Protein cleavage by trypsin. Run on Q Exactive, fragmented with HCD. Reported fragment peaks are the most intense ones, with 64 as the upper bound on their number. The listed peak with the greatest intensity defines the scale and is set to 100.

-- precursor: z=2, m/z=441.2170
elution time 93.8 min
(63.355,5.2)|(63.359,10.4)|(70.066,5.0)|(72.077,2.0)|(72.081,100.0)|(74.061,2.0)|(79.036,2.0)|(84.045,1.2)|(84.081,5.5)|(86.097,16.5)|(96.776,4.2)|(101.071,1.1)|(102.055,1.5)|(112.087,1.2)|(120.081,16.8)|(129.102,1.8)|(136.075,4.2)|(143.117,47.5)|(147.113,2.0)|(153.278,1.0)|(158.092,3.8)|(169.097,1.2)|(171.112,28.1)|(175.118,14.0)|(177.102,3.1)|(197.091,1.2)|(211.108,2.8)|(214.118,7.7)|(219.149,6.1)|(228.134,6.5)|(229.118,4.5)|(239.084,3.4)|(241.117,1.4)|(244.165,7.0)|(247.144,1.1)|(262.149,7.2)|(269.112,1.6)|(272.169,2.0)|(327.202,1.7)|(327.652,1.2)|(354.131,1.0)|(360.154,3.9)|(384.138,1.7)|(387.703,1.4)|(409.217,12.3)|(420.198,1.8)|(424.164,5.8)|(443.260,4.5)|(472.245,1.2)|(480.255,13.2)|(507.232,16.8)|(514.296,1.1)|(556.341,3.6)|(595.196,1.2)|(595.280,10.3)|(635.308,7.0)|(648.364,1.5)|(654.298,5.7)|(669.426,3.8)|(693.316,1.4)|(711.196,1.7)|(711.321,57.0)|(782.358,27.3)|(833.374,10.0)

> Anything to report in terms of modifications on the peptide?
None.

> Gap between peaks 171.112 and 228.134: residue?
Observed difference: 57.022. Matching residue: glycine (G). Residue mass: 57.021.

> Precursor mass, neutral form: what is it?
The value is 880.419 Da, the product of (m/z − 1.00728) and 2.

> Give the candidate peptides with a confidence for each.
VAGFSNMR (confidence 0.99)

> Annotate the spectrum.
* 72.081 = imm(V)
* 112.087 = imm(R-NH3)
* 120.081 = imm(F)
* 143.117 = a_2
* 158.092 = y_1-NH3
* 171.112 = b_2
* 175.118 = y_1
* 228.134 = b_3
* 327.652 = y_5 2+
* 420.198 = y_3
* 507.232 = y_4
* 654.298 = y_5
* 693.316 = y_6-H2O
* 711.321 = y_6
* 782.358 = y_7